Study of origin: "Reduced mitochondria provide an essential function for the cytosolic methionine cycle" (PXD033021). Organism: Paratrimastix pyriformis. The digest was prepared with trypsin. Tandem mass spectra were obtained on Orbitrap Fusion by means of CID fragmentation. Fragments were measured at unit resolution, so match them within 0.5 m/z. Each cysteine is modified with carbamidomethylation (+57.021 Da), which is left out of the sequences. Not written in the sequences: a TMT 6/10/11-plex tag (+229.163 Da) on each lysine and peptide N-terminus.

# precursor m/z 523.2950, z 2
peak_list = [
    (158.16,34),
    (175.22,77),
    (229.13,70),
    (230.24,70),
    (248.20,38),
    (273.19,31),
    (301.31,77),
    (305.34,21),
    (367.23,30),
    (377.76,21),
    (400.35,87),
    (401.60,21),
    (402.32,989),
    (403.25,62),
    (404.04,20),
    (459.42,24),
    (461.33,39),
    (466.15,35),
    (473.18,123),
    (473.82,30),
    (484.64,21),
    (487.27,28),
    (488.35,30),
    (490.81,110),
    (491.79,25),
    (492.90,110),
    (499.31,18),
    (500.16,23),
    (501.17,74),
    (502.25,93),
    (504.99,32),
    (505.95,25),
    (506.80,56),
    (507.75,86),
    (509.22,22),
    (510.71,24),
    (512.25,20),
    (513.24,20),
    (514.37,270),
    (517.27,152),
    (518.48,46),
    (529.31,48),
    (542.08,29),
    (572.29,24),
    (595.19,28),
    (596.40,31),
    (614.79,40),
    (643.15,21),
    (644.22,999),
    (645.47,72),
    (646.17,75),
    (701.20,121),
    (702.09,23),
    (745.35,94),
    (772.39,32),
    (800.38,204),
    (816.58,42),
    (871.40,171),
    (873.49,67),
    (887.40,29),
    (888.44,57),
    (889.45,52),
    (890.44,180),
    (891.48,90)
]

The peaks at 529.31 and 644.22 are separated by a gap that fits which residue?
For a gap of 114.91, the match is aspartate (D), with residue mass 115.03.

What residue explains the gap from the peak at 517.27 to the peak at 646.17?
Difference 128.90, in line with glutamate (E) (residue mass 129.04).

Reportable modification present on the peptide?
No, there is none to report.

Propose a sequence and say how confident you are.
AVEDGVAR - 99%

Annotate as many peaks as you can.
y1-NH3: 158.16
y1: 175.22
y2-NH3: 229.13
a1: 273.19
b1: 301.31
b2: 400.35
y4: 402.32
y4+i: 403.25
y5-H2O: 499.31
precursor-H2O^2: 514.37
y5: 517.27
b3: 529.31
b4: 644.22
y6: 646.17
b5: 701.20
b5+i: 702.09
y7: 745.35
b6: 800.38
b7: 871.40

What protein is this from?
Uncharacterized protein (PAPYR_9259, A0ABQ8UEF6), residues 191 to 198.

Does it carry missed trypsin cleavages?
None were missed.

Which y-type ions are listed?
y1, y4, y5, y6 and y7.